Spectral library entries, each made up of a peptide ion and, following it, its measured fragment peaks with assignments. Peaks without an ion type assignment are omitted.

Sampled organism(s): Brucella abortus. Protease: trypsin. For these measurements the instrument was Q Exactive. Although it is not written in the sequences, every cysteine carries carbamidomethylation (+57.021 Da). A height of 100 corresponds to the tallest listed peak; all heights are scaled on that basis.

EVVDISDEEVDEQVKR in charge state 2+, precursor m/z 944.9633
175.1192 [13] [y1]
201.1238 [37] [a2]
211.1077 [8] [b2-H2O]
215.1034 [16] [int. VD]
229.1188 [40] [b2]
298.1393 [3] [int. DIS-H2O]
303.2145 [8] [y2]
310.1775 [12] [b3-H2O]
314.1728 [4] [int. VVD]
316.1513 [2] [int. DIS]
328.1876 [9] [b3]
358.1620 [2] [int. EEV]
402.2816 [3] [y3]
415.2172 [2] [a4]
425.2030 [19] [b4-H2O]
443.2133 [29] [b4]
528.3032 [6] [a5]
530.3401 [8] [y4]
538.2878 [2] [b5-H2O]
556.2988 [6] [b5]
557.2847 [2] [y9-H2O++]
566.2844 [2] [y9++]
625.3218 [2] [b6-H2O]
659.3835 [22] [y5]
667.3208 [9] [y11++]
723.8563 [8] [y12++]
774.4139 [20] [y6]
781.3704 [13] [y13++]
830.9099 [15] [y14++]
873.4829 [18] [y7]
935.9537 [11] [prec-H2O++]
1002.5258 [18] [y8]
1113.5533 [5] [y9-H2O]
1131.5664 [24] [y9]
1229.5786 [2] [y10-NH3]
1246.5957 [31] [y10]
1315.6055 [7] [y11-H2O]
1316.6000 [7] [y11-NH3]
1333.6267 [100] [y11]
1446.7068 [22] [y12]
1544.7069 [2] [y13-NH3]
1561.7368 [32] [y13]
1660.8032 [10] [y14]
Assignment confidence: 99%